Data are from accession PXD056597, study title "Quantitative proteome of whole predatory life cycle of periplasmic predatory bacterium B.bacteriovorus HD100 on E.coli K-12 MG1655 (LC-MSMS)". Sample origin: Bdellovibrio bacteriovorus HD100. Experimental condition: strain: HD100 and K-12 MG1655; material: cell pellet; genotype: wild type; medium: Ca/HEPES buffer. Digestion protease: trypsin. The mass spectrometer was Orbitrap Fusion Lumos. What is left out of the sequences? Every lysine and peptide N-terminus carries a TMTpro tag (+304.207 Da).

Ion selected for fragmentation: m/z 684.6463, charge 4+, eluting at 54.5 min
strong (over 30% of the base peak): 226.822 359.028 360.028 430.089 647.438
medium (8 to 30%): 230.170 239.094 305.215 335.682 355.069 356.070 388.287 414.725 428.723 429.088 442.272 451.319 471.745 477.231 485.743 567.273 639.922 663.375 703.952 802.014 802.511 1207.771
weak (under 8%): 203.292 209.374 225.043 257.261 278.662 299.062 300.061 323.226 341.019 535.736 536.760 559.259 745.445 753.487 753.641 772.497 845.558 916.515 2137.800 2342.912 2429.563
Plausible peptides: {"HNNWNYPVQAQKPVK": "99%"}
Molecular formula: C107[13C]21H198N28[15N]6O31
Mass error: +2.6 ppm
Matched intensity: 32%
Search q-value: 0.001
Organism: Bdellovibrio bacteriovorus
Order taken from the database: A10-K12, P13-V14
Fragment annotation: 278.662: b2 2+ | 305.215: tag ion | 335.682: b3 2+ | 428.723: b4 2+ | 442.272: b1 | 451.319: y1 | 477.231: b5-NH3 2+ | 485.743: b5 2+ | 567.273: b6 2+ | 639.922: y6 2+ | 647.438: y3 | 703.952: y7 2+ | 753.487: y8 2+ | 802.014: y9 2+ | 802.511: y9 2+ 13C